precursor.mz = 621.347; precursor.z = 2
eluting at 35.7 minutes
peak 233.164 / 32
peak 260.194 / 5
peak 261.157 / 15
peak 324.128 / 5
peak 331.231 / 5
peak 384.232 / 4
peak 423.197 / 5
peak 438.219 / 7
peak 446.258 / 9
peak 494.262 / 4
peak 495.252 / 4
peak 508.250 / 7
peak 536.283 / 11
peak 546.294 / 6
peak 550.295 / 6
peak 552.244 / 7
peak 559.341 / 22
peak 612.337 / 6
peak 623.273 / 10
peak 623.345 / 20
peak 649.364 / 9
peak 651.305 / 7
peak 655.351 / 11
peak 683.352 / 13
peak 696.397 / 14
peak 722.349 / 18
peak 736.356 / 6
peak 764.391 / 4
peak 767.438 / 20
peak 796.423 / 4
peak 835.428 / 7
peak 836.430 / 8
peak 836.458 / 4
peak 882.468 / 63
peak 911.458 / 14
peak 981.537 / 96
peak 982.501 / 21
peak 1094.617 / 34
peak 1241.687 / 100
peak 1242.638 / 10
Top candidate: FLVDAHIDAIK
Confidence in the match: very strong
Modifications: none
Elemental formula: C58H92N14O16
Calculated monoisotopic mass: 1240.6816 Da
Matched intensity: 77%
Cleavages seen: 9 of 10
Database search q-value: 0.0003
Protein's organism: Caulobacter vibrioides
Measured neutral mass: 1240.679 Da
Residues the ladder does not order: I10-K11
Assigned peaks: 260.19 y2, 331.23 y3, 446.26 y4, 559.34 y5, 696.40 y6, 767.44 y7, 882.47 y8, 981.54 y9, 1094.62 y10, 261.16 b2, 546.29 b5, 683.35 b6, 796.42 b7, 911.46 b8, 982.50 b9, 233.16 a2, 655.35 a6, 612.34 precursor-H2O++, 1241.69 precursor, 324.13 int. DAH, 423.20 int. VDAH

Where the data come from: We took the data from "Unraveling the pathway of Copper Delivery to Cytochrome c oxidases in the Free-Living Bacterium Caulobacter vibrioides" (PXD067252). Sample species: Caulobacter vibrioides NA1000. Protein digestion was performed with trypsin. MS used: timsTOF Pro.